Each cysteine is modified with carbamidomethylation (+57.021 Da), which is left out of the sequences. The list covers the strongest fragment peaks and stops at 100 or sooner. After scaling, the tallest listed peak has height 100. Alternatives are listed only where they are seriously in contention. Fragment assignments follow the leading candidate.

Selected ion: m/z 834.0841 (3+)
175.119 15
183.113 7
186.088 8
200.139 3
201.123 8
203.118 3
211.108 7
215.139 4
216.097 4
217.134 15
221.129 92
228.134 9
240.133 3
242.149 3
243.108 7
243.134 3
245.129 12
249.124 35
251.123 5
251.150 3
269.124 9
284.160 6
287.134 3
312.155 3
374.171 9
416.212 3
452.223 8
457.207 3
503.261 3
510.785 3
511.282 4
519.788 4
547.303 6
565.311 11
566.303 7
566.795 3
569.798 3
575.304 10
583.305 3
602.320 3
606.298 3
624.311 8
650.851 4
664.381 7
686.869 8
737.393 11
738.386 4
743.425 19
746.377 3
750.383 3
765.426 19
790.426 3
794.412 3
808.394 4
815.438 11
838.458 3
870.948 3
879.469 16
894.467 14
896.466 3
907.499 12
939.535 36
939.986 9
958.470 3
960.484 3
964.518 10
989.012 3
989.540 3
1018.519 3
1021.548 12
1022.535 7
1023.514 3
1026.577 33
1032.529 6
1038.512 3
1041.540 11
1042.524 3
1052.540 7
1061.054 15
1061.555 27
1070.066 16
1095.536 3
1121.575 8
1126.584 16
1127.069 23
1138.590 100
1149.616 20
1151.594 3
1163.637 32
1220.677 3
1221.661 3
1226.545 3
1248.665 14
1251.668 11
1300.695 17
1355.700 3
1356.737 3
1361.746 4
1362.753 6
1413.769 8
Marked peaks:
* 175.119 = y_1
* 221.129 = a_2
* 249.124 = b_2
* 284.160 = SPV internal
* 547.303 = y_4
* 650.851 = y_11++
* 743.425 = y_6
* 838.458 = y_14++
* 939.535 = y_8
* 989.012 = y_17++
* 1026.577 = y_9
* 1032.529 = y_18++
* 1052.540 = y_19-NH3++
* 1061.054 = y_19++
* 1061.555 = y_19++ isotope
* 1126.584 = y_20++
* 1163.637 = y_10
* 1300.695 = y_11
* 1413.769 = y_12
Match: TFMGSVSDYVLHHSPVPVLVCR
Assignment confidence: 0.99
PTMs: only the fixed ones; Elemental formula: C112H174N30O31S2; Theoretical neutral mass: 2499.2403 Da; Intensity explained: 38%; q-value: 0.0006; From protein: UspA domain-containing protein (DPMN_016795, A0A9D4S5V4); Position in protein: 137-158; Protein's organism: Dreissena polymorpha; Order not fixed by the main ion series: T1-F2, V6-D8, Y9-V10, P15-V16, P17-V18, L19-C21
Likely also present: ANTLSHIGLNQVIPFETVIYNR [z=3] - b_2 186.088, b_3 287.134, y_3 452.223, y_4 565.311, b_6 624.311, y_5 664.381, b_7 737.393, y_6 765.426, b_8 794.412, y_7 894.467, b_9 907.499, b_10 1021.548, y_8 1041.540, y_9 1138.590, b_12 1248.665, y_10 1251.668, b_13 1361.746

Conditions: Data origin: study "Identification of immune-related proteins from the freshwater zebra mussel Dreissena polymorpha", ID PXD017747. Taxon: Dreissena polymorpha. Proteins were cut into peptides with trypsin. Acquisition was done on Q Exactive HF.